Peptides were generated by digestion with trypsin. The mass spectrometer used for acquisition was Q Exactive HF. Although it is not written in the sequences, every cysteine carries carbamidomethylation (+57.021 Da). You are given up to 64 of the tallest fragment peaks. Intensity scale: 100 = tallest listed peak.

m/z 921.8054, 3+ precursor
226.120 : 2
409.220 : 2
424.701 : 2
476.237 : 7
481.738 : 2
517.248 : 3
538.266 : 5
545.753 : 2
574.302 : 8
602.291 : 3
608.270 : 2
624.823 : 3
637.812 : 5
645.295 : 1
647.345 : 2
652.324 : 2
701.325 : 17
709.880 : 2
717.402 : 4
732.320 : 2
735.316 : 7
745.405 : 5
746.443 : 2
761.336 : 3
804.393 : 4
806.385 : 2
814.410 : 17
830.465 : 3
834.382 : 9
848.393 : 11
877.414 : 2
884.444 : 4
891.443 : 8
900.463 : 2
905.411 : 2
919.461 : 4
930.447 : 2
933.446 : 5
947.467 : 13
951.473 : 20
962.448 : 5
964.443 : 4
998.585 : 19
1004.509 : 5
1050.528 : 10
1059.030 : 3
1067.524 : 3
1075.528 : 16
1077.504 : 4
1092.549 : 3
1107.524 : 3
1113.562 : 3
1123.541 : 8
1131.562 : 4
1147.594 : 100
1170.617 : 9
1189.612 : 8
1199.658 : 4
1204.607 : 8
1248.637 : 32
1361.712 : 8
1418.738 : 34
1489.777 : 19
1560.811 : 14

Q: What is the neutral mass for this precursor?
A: Evaluating 3 × (m/z − 1.00728) gives 2762.394 Da.

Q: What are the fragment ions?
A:
ion	m/z
int. PQ	226.120
y3	409.220
y7^2	476.237
y4	538.266
y9^2	574.302
y10^2	624.823
y5	701.325
y12^2	709.880
y13^2	745.405
y6	814.410
int. PQYQW(diox)V	834.382
b6	848.393
y16-NH3^2	900.463
a7	919.461
b7-NH3	930.447
y7-H2O	933.446
b7	947.467
y7	951.473
y8	1050.528
y18-NH3^2	1059.030
y18^2	1067.524
b8	1075.528
b19^2	1113.562
y19^2	1131.562
y9	1147.594
y20-NH3^2	1204.607
y10	1248.637
y11	1361.712
y12	1418.738
y13	1489.777
y14	1560.811

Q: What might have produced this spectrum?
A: IPQYQW(diox)VQQAAGLTPVHIYEFSR (85%)

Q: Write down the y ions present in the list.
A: y3, y4, y5, y6, y7, y8, y9, y10, y11, y12, y13, y14, y18 and y19.